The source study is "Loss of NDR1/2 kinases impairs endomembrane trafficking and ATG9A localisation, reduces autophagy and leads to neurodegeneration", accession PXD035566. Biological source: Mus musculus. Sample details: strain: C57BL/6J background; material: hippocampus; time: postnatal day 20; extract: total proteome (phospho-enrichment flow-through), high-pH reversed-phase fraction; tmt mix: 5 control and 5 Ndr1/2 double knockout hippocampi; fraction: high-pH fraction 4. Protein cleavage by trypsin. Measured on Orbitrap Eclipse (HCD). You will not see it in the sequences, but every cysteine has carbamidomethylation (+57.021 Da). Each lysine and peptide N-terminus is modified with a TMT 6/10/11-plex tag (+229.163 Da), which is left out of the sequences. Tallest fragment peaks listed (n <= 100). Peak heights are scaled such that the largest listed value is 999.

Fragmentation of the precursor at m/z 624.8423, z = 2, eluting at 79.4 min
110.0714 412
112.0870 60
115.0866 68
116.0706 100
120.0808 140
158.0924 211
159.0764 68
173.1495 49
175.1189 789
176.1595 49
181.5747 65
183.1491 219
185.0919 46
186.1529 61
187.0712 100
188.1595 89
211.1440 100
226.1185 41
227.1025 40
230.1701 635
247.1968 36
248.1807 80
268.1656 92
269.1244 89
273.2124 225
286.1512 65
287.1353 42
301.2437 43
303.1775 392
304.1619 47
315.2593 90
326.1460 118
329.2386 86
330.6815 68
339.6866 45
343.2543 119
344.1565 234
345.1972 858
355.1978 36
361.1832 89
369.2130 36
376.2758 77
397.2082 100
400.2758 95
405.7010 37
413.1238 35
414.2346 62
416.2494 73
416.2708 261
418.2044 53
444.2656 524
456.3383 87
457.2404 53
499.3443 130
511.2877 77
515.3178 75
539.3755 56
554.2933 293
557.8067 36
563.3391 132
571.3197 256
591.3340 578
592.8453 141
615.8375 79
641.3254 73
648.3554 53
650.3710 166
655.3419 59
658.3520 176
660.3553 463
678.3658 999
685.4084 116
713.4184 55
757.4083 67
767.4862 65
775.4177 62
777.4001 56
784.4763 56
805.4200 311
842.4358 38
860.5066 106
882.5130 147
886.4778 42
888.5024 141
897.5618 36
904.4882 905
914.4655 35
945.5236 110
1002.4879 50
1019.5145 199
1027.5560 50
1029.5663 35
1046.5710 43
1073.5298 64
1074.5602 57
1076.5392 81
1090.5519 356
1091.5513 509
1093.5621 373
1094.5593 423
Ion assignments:
* 175.1189 = y(1)
* 304.1619 = y(2)
* 361.1832 = y(3)
* 571.3197 = y(5)
* 658.3520 = y(6)
* 805.4200 = y(7)
* 904.4882 = y(8)
* 345.1972 = b(1)
* 444.2656 = b(2)
* 591.3340 = b(3)
* 678.3658 = b(4)
* 775.4177 = b(5)
* 888.5024 = b(6)
* 945.5236 = b(7)
* 1074.5602 = b(8)
* 158.0924 = y(1)-17
* 286.1512 = y(2)-18
* 287.1353 = y(2)-17
* 344.1565 = y(3)-17
* 457.2404 = y(4)-17
* 554.2933 = y(5)-17
* 641.3254 = y(6)-17
* 886.4778 = y(8)-18
* 660.3553 = b(4)-18
* 757.4083 = b(5)-18
* 416.2708 = a(2)
* 563.3391 = a(3)
* 650.3710 = a(4)
* 860.5066 = a(6)
* 1046.5710 = a(8)
* 615.8375 = p-18^2
* 159.0764 = internal-GE-28
* 183.1491 = internal-PI-28
* 185.0919 = internal-SP
* 187.0712 = internal-GE
* 211.1440 = internal-PI
* 268.1656 = internal-PIG
* 355.1978 = internal-SPIG
* 397.2082 = internal-PIGE
* 112.0870 = imm(R-17)
* 120.0808 = imm(F)
* 230.1701 = intact tag
Assignment: DVFSPIGER
Probability: 99%
Formula: C53[13C]4H90N13[15N]O17
Intensity explained: 61%
Backbone bonds with an ion: 8 of 8
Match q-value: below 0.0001
Taxon: Mus musculus
Neutral mass: 1247.670 Da
Order not shown by the fragments: none